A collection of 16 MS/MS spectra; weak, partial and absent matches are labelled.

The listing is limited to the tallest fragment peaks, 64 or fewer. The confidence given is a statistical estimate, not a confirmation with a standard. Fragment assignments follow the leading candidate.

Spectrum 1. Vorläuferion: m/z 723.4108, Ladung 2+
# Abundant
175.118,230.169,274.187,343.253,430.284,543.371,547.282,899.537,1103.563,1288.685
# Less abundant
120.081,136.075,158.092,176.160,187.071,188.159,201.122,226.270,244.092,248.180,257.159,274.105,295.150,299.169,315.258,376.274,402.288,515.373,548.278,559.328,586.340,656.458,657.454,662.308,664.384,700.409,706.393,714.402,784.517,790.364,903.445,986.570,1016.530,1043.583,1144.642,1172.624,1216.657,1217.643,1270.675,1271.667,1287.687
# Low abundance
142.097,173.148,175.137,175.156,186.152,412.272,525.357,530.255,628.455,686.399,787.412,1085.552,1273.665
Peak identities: y1 (175.118), y2 (274.187), y5 (547.282), y6 (662.308), y7 (790.364), y8 (903.445), y9 (1016.530), y10 (1103.563), b1 (343.253), b2 (430.284), b3 (543.371), b4 (656.458), b5 (784.517), b6 (899.537), b7 (986.570), b8 (1043.583), b9 (1172.624), y1-NH3 (158.092), y2-NH3 (257.159), y5-NH3 (530.255), y10-H2O (1085.552), b2-H2O (412.272), b3-H2O (525.357), a1 (315.258), a2 (402.288), a3 (515.373), a4 (628.455), a9 (1144.642), precursor-H2O++ (714.402), int GE (187.071), int SL (201.122), int QD (244.092), int SGE (274.105), intact tag (230.169)
Candidate: (tmt)-LSLLQDSGEVR
Probability: 99%
Molecular formula: C59[13C]4H109N16[15N]O21
Cleavages seen: 10 of 10
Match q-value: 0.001
Protein match: Eukaryotic translation initiation factor 5A-1 (EIF5A, P63241)
Species: Homo sapiens
Measured neutral mass: 1444.807 Da

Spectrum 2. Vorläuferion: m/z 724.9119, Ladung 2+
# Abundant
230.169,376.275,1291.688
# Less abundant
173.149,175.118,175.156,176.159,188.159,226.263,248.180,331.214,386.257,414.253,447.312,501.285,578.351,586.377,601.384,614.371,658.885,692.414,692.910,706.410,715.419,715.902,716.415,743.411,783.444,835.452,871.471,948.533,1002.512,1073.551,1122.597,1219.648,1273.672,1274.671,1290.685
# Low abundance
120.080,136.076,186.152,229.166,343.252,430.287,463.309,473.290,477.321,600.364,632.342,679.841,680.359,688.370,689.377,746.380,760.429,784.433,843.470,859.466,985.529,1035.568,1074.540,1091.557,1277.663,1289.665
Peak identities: y1 (376.275), y2 (447.312), y3 (578.351), y4 (706.410), y5 (835.452), y6 (948.533), y7 (1035.568), y8 (1122.597), b2 (414.253), b3 (501.285), b4 (614.371), b5 (743.411), b6 (871.471), b7 (1002.512), b8 (1073.551), y2-NH3 (430.287), y4-NH3 (689.377), a2 (386.257), a3 (473.290), a4 (586.377), a5 (715.419), a6 (843.470), precursor-H2O++ (715.902), intact tag (230.169)
Candidate: (tmt)-PSSLEQMAK(tmt)
Probability: 99%
Molecular formula: C57[13C]8H111N13[15N]2O19S
Cleavages seen: 8 of 8
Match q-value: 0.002
Protein match: Trifunctional enzyme subunit beta, mitochondrial (HADHB, P55084)
Species: Homo sapiens
Measured neutral mass: 1447.809 Da

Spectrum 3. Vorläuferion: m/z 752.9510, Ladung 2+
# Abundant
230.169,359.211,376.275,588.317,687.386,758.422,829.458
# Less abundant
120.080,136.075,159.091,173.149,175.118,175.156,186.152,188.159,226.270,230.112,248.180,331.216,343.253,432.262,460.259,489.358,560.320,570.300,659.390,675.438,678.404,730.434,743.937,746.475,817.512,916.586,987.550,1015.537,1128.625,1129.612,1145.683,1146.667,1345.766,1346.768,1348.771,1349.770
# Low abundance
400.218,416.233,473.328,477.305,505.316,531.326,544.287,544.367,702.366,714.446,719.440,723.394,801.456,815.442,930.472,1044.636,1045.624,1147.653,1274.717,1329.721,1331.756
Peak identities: y1 (376.275), y2 (489.358), y3 (675.438), y4 (746.475), y5 (817.512), y6 (916.586), y7 (1044.636), y8 (1145.683), b1 (359.211), b2 (460.259), b3 (588.317), b4 (687.386), b5 (758.422), b6 (829.458), b7 (1015.537), b8 (1128.625), a1 (331.216), a2 (432.262), a3 (560.320), a4 (659.390), a7 (987.550), precursor-NH3++ (743.937), int TQ (230.112), int TQVA (400.218), Imm-W (159.091), intact tag (230.169)
Candidate: (tmt)-ETQVAAWLK(tmt) picked at isotope +1
Probability: 99%
Molecular formula: C64[13C]8H116N14[15N]2O18
Cleavages seen: 8 of 8
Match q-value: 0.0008
Protein match: HAUS augmin-like complex subunit 1 (HAUS1, Q96CS2)
Species: Homo sapiens
Measured neutral mass: 1503.887 Da (M+1 peak)

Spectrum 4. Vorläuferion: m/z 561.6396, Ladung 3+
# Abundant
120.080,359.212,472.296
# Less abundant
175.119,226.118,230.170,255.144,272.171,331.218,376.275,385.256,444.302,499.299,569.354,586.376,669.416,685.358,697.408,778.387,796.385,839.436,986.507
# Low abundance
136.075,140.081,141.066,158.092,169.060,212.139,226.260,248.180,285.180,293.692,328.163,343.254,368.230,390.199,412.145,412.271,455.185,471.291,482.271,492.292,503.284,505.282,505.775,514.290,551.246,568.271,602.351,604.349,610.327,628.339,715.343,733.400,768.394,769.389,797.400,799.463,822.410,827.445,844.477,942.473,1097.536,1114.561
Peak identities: y1 (175.119), y2 (272.171), y3 (385.256), y4 (499.299), y5 (628.339), y6 (685.358), y7 (768.394), y8 (839.436), y9 (986.507), y10 (1114.561), b1 (359.212), b2 (472.296), b3 (569.354), b4 (697.408), b5 (844.477), y1-NH3 (158.092), y2-NH3 (255.144), y3-NH3 (368.230), y4-NH3 (482.271), y5-H2O (610.327), y8-NH3 (822.410), y10-NH3 (1097.536), b5-NH3 (827.445), a1 (331.218), a2 (444.302), a4 (669.416), int T(-h2o)G (141.066), int PQ (226.118), Imm-F (120.080), intact tag (230.170)
Candidate: (tmt)-ELPQFAT(-h2o)GENLPR
Probability: 85%
Molecular formula: C73[13C]4H120N19[15N]O22
Cleavages seen: 12 of 12
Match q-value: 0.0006
Protein match: Apoptosis inhibitor 5 (API5, Q9BZZ5)
Species: Homo sapiens
Measured neutral mass: 1681.897 Da

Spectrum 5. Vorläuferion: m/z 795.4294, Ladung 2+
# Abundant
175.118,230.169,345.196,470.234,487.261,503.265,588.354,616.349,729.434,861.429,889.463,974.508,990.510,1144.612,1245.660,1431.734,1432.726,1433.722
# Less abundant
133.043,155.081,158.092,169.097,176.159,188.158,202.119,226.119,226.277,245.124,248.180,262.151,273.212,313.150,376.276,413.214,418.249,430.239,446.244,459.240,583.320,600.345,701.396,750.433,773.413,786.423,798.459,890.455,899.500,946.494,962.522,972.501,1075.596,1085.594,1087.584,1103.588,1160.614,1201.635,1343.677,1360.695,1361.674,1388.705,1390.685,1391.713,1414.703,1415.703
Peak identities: y1 (175.118), y2 (262.151), y4 (430.239), y5 (487.261), y6 (600.345), y7 (701.396), y8 (861.429), y9 (974.508), y10 (1087.584), y11 (1144.612), y12 (1245.660), b1 (345.196), b2 (446.244), b3 (503.265), b4 (616.349), b5 (729.434), b6 (889.463), b7 (990.510), b8 (1103.588), b9 (1160.614), y1-NH3 (158.092), y2-NH3 (245.124), y4-NH3 (413.214), y5-NH3 (470.234), y6-NH3 (583.320), b7-H2O (972.501), a2 (418.249), a4 (588.354), a7 (962.522), a8 (1075.596), precursor-H2O++ (786.423), int GP (155.081), int PA (169.097), int GPA (226.119), int GPAS (313.150), Imm-C(cam) (133.043), intact tag (230.169)
Candidate: (tmt)-N(deam)TGIIC(cam)TIGPASR
Probability: 99%
Molecular formula: C64[13C]4H117N18[15N]O22S
Cleavages seen: 11 of 12
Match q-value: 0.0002
Protein match: Pyruvate kinase PKM (PKM, P14618)
Species: Homo sapiens
Measured neutral mass: 1588.844 Da

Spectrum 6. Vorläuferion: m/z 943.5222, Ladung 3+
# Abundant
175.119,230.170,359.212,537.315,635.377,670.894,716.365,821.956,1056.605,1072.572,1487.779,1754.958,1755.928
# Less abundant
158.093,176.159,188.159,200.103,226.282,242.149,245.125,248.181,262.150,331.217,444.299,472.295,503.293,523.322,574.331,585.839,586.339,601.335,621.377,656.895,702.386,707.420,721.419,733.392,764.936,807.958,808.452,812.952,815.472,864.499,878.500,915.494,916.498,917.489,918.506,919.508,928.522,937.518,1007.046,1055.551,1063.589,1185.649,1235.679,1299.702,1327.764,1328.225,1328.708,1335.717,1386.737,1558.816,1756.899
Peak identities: y1 (175.119), y2 (262.150), y4 (503.293), y5 (574.331), y6 (702.386), y7 (815.472), y9 (1072.572), y10 (1185.649), y11 (1299.702), y12 (1386.737), y13 (1487.779), y14 (1558.816), y17++ (1056.605), b1 (359.212), b2 (472.295), b3 (601.335), b4 (716.365), b5++ (537.315), b6++ (585.839), b7++ (635.377), b8++ (670.894), b9++ (721.419), b10++ (764.936), b11++ (821.956), b12++ (878.500), b14++ (1007.046), b15++ (1063.589), y1-NH3 (158.093), y2-NH3 (245.125), y9-NH3 (1055.551), b11-H2O++ (812.952), a1 (331.217), a2 (444.299), precursor-NH3+++ (937.518), int QA (200.103), int IQ (242.149), intact tag (230.170), b6++ 13C (586.339)
Candidate: (tmt)-EIEDK(tmt)PVATSNIQELQAQISR picked at isotope +1
Probability: 99%
Molecular formula: C116[13C]8H209N31[15N]2O41
Cleavages seen: 18 of 20
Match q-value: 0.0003
Protein match: Nesprin-1 (SYNE1, Q8NF91)
Species: Homo sapiens
Measured neutral mass: 2827.545 Da (M+1 peak)

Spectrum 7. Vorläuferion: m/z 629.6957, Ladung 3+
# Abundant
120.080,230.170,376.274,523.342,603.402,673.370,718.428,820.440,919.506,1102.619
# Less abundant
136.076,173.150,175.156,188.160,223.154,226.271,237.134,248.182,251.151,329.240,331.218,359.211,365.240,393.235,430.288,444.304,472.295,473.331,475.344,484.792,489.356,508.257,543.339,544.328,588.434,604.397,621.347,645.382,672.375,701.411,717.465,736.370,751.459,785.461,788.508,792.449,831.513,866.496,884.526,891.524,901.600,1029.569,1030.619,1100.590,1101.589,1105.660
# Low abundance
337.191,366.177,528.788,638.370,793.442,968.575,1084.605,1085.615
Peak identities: y1 (376.274), y2 (489.356), y3 (603.402), y4 (718.428), y5 (831.513), y6 (968.575), y6++ (484.792), y9++ (672.375), b1 (329.240), b2 (430.288), b3 (544.328), b4 (673.370), b5 (820.440), b6 (919.506), b7++ (528.788), y4-NH3 (701.411), a5 (792.449), int HI-CO (223.154), int VH (237.134), int HI (251.151), int HIN(deam) (366.177), Imm-F (120.080), intact tag (230.170)
Candidate: (tmt)-VTNEFVHIN(deam)NLK(tmt)
Probability: 85%
Alternatives: (tmt)-VTNEFVHINN(deam)LK(tmt) 10%
These differ only in where the modification sits.
Molecular formula: C80[13C]8H141N19[15N]2O24
Cleavages seen: 11 of 11
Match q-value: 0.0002
Protein match: Serine/threonine-protein phosphatase 6 catalytic subunit (PPP6C, O00743)
Species: Homo sapiens
Measured neutral mass: 1886.065 Da

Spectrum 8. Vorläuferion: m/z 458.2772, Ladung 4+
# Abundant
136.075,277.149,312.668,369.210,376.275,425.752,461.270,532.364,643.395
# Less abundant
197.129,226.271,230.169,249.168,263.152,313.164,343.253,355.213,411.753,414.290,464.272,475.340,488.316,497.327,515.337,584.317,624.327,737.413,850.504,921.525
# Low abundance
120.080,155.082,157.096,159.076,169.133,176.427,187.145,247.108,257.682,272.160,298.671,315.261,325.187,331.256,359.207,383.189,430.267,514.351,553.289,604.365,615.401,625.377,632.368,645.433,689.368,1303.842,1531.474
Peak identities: y1 (376.275), y2 (475.340), y3 (532.364), b2 (553.289), b2++ (277.149), b3 (624.327), b3++ (312.668), b4 (737.413), b4++ (369.210), b5 (850.504), b5++ (425.752), b6 (921.525), b6++ (461.270), y3-H2O (514.351), y3-NH3 (515.337), b8-H2O++ (584.317), int GV (157.096), int TLG (272.160), Imm-Y (136.075), intact tag (230.169)
Candidate: (tmt)-EH(cam)ALLAYTLGVK(tmt)
Probability: 75%
Measured neutral mass: 1829.080 Da

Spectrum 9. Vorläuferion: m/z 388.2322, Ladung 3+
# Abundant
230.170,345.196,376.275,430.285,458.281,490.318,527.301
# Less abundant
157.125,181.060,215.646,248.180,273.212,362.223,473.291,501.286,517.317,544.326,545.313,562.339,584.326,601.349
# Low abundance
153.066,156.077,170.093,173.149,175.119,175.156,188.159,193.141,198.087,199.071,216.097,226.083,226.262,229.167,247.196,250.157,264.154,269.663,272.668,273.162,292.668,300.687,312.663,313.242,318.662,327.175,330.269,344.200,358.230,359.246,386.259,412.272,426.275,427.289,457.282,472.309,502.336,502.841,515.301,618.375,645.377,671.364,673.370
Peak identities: y1 (175.119), y3++ (215.646), y4 (544.326), y4++ (272.668), y5 (645.377), b2 (430.285), b3 (517.317), y4-NH3 (527.301), y4-NH3++ (264.154), b2-H2O (412.272), intact tag (230.170)
Candidate: (tmt)-SISTNVRR picked at isotope +1
Probability: 85%
Molecular formula: C45[13C]4H89N16[15N]O15
Cleavages seen: 5 of 7
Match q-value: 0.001
Protein match: Armadillo-like helical domain-containing protein 3 (ARMH3, Q5T2E6)
Species: Homo sapiens
Measured neutral mass: 1161.675 Da (M+1 peak)

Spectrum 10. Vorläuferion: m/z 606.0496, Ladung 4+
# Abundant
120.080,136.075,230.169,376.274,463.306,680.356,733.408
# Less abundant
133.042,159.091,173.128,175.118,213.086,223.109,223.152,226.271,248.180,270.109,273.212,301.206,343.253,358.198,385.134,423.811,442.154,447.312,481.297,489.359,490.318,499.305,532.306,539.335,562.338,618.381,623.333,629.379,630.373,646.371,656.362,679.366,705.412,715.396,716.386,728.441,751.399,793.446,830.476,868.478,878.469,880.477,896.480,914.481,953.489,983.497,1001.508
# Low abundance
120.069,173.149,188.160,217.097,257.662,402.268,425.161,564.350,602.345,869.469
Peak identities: y1 (376.274), y2 (463.306), y3 (623.333), y4 (680.356), y5 (793.446), y6 (880.477), b1 (301.206), b3 (499.305), b4 (646.371), b5 (733.408), b6 (896.480), b7 (953.489), y2-H2O++ (223.152), b3-H2O (481.297), b5-H2O (715.396), b6-H2O (878.469), a1 (273.212), a4 (618.381), a5 (705.412), a6 (868.478), int PD (213.086), int GPD (270.109), int PDGN(deam) (385.134), int PDGN(deam)G (442.154), Imm-F (120.080), Imm-C(cam) (133.042), Imm-Y (136.075), intact tag (230.169)
Candidate: (tmt)-APTFSYGPDGN(deam)GFSLGC(cam)SK(tmt)
Probability: 90%
Molecular formula: C102[13C]8H163N23[15N]2O34S
Cleavages seen: 12 of 18
Protein match: Palmitoyltransferase ZDHHC20 (ZDHHC20, Q5W0Z9)
Species: Homo sapiens
Measured neutral mass: 2420.169 Da

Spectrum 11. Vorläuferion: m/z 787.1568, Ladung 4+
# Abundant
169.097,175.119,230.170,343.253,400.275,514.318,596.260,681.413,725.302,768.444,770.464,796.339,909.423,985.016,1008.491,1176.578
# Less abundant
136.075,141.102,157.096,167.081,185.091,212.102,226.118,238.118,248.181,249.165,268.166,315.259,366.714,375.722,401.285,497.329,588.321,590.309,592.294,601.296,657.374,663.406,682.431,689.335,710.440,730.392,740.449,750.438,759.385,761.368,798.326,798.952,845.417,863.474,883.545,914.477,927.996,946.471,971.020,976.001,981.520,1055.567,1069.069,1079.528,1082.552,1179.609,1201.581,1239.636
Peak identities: y1 (175.119), y4 (596.260), y5 (725.302), y6 (796.339), y7 (909.423), y8 (1008.491), y9 (1079.528), y10 (1176.578), b1 (343.253), b2 (400.275), b3 (497.329), b5 (681.413), b6 (768.444), b11 (1239.636), b12++ (798.952), b13++ (863.474), b14++ (927.996), b15++ (985.016), b17++ (1069.069), b5-H2O (663.406), b6-H2O (750.438), a1 (315.259), a6 (740.449), int PA-CO (141.102), int PS-CO (157.096), int PS-H2O (167.081), int PA (169.097), int PS (185.091), int NP (212.102), int PAV (268.166), int K(tmt)EEN (730.392), intact tag (230.170)
Candidate: (tmt)-IGPPSSPSATDK(tmt)EENPAVLAENC(cam)FR picked at isotope +1
Probability: 99%
Molecular formula: C130[13C]8H220N34[15N]2O45S
Cleavages seen: 17 of 24
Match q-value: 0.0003
Protein match: Protein EFR3 homolog A (EFR3A, Q14156)
Species: Homo sapiens
Measured neutral mass: 3144.598 Da (M+1 peak)

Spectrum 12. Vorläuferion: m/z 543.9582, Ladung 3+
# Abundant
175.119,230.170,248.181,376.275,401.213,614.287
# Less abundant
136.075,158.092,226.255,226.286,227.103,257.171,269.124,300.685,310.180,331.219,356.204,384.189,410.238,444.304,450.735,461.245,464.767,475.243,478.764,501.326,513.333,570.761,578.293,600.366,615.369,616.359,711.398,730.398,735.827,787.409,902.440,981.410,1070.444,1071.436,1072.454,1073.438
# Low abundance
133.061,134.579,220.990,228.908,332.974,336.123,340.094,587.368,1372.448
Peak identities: y1 (376.275), y2 (513.333), y2++ (257.171), y3 (600.366), y3++ (300.685), y6++ (450.735), b1 (331.219), b2 (444.304), b3 (501.326), b4 (615.369), b5 (730.398), b6 (787.409), b7 (902.440), y4-NH3 (711.398), y4-NH3++ (356.204), a4 (587.368), intact tag (230.170)
Candidate: (tmt)-TIGNN(deam)GDQSHK(tmt)
Probability: 95%
Molecular formula: C62[13C]8H114N18[15N]2O24
Cleavages seen: 10 of 10
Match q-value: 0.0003
Protein match: Dehydrogenase/reductase SDR family member 7 (DHRS7, Q9Y394)
Species: Homo sapiens
Measured neutral mass: 1628.853 Da

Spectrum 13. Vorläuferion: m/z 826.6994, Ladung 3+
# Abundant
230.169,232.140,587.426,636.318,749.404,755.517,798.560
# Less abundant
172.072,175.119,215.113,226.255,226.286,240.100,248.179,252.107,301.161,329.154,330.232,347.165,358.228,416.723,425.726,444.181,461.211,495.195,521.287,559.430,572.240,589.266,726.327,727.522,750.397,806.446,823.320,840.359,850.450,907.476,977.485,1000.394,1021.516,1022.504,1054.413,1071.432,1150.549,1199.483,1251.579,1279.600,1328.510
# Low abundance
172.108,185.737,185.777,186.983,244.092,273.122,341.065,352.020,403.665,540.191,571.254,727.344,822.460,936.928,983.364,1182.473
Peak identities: y1 (175.119), y2 (232.140), y3 (347.165), y4 (461.211), y5 (589.266), y6 (726.327), y7 (840.359), y8 (1000.394), y9 (1071.432), y10 (1199.483), b1 (358.228), b2 (521.287), b3 (636.318), b4 (749.404), b5 (850.450), b6 (907.476), b7 (1021.516), b8 (1150.549), b9 (1279.600), y2-NH3 (215.113), y3-H2O (329.154), y4-NH3 (444.181), y5-NH3 (572.240), y8-NH3 (983.364), y9-NH3 (1054.413), y10-NH3 (1182.473), a1 (330.232), int GN (172.072), int NE (244.092), int NH (252.107), int HQNN(deam) (495.195), intact tag (230.169)
Candidate: (tmt)-QYDLTGNEEQAC(cam)NHQNN(deam)GR
Probability: 99%
Molecular formula: C96[13C]4H153N32[15N]O39S
Cleavages seen: 18 of 18
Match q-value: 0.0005
Protein match: DnaJ homolog subfamily B member 14 (DNAJB14, Q8TBM8)
Species: Homo sapiens
Measured neutral mass: 2477.076 Da

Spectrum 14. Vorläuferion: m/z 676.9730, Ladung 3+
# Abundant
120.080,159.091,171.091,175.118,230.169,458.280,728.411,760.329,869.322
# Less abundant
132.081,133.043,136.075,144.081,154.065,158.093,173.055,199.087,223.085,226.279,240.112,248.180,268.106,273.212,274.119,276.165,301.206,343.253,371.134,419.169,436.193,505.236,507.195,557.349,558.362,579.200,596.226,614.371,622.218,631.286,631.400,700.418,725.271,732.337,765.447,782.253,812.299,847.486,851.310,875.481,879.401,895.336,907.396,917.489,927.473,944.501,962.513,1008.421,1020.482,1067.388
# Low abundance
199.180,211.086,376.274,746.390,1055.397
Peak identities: y1 (175.118), y4 (507.195), y5 (622.218), y6 (782.253), y7 (895.336), y8 (1008.421), b4 (631.286), b5 (760.329), b6 (907.396), b7 (1020.482), y1-NH3 (158.093), a5 (732.337), a6 (879.401), Imm-F (120.080), Imm-C(cam) (133.043), intact tag (230.169)
Candidate: (tmt)-GDNDEFLLLC(cam)DGC(cam)DR picked at isotope +1
Probability: 99%
Molecular formula: C80[13C]4H131N22[15N]O31S2
Cleavages seen: 9 of 14
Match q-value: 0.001
Protein match: Bromodomain adjacent to zinc finger domain protein 2A (BAZ2A, Q9UIF9)
Species: Homo sapiens
Measured neutral mass: 2027.897 Da (M+1 peak)

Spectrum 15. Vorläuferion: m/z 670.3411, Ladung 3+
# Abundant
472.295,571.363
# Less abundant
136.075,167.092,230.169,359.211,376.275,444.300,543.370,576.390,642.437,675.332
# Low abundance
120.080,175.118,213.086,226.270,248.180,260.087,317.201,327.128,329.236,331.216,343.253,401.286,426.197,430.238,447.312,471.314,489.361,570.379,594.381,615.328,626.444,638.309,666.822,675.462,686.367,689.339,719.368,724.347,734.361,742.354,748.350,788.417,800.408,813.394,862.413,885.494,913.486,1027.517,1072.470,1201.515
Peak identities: y1 (175.118), y3 (401.286), y8 (1027.517), b1 (343.253), b4 (675.332), b5 (788.417), Imm-Y (136.075), intact tag (230.169)
Candidate: (tmt)-IC(cam)GDIH(cam)GQYYDLLR
Probability: 35%
Measured neutral mass: 2008.001 Da

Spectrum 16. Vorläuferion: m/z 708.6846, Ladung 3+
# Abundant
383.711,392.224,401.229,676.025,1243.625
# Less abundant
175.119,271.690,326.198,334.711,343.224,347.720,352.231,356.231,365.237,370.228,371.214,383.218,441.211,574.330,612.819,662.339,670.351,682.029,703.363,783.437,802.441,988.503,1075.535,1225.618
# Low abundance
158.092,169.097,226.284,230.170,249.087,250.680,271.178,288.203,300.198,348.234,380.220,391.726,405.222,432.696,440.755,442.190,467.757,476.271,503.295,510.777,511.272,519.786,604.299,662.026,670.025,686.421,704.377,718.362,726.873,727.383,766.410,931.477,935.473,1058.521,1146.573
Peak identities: y1 (175.119), y2 (288.203), y4 (503.295), y5 (574.330), y7 (802.441), y8 (931.477), y9 (988.503), y10 (1075.535), y11 (1146.573), y12 (1243.625), b2++ (271.690), b3++ (300.198), b5++ (441.211), y1-NH3 (158.092), y2-NH3 (271.178), y12-H2O (1225.618), b4-H3PO4++ (334.711), b5-H3PO4 (783.437), b5-H3PO4++ (392.224), b5-NH3++ (432.696), b6-H3PO4++ (440.755), b7-H3PO4++ (476.271), b8-H3PO4++ (519.786), b10-H3PO4++ (612.819), b12-H3PO4++ (726.873), precursor-H3PO4+++ (676.025), int PA (169.097), int PASGE (442.190), intact tag (230.170)
Candidate: (tmt)-RRGS(ph)DPASGEVEASQLR
Probability: 98%
Molecular formula: C80[13C]4H144N28[15N]O33P
Cleavages seen: 12 of 16
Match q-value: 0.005
Protein match: Transmembrane protein 40 (TMEM40, Q8WWA1)
Species: Homo sapiens
Measured neutral mass: 2123.032 Da

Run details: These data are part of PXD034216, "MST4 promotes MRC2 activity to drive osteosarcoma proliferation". Origin (species): Homo sapiens. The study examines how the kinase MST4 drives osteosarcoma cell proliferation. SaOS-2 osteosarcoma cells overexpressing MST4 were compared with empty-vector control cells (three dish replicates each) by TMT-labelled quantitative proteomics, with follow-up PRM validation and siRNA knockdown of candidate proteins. Sample details: strain: SaOS-2; material: osteosarcoma cells; tmt mix: MST4 overexpression and empty vector control, three replicates each. enzyme=trypsin. Tandem mass spectra were obtained on Orbitrap Fusion by means of HCD fragmentation.